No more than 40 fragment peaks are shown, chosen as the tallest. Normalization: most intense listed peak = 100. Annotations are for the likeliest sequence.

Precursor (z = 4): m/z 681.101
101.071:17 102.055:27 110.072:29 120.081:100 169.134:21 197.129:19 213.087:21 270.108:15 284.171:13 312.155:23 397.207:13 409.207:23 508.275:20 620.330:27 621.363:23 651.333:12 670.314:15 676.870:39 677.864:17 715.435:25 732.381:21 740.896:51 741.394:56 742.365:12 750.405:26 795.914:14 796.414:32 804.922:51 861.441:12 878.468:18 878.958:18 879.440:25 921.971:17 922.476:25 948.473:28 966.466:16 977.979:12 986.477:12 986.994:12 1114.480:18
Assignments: Q immonium (101.071), E immonium (102.055), H immonium (110.072), F immonium (120.081), a2 (169.134), b2 (197.129), PD internal (213.087), y2 (284.171), b3 (312.155), b4 (409.207), b5 (508.275), y10++ (620.330), b6 (621.363), PDPVLE internal (651.333), y5 (670.314), y11++ (676.870), b7-H2O (732.381), y12++ (740.896), y12++ isotope (741.394), b7 (750.405), y13-H2O++ (795.914), y13-NH3++ (796.414), y13++ (804.922), b8-H2O (861.441), y14++ (878.468), b8 (879.440), y15++ (921.971), y15++ isotope (922.476), b9-H2O (948.473), b9 (966.466), y16-NH3++ (977.979)
Peptide call: VPDPVLEESFQQLQRTLAEEQHK [fairly high, 90%]; alternatively PVDPVLEESFQQLQRTLAEEQHK [very low, 10%]
Two adjacent residues could be the other way round.
Modifications: none | Elemental formula: C119H189N33O40 | Calculated mass: 2720.3770 Da | Explained intensity: 85% | Cleavages seen: 14 of 22 | Protein: Periplakin (PPL, O60437) | Protein positions: 941-963 | Taxon: Homo sapiens | Measured neutral mass: 2720.375 Da

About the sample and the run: Sample: Homo sapiens. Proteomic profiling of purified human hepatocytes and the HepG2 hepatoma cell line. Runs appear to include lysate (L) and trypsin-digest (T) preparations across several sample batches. The sample: method: Q Exactive, LC-MS/MS. The peptides come from proteins digested with trypsin. Fragmented by HCD.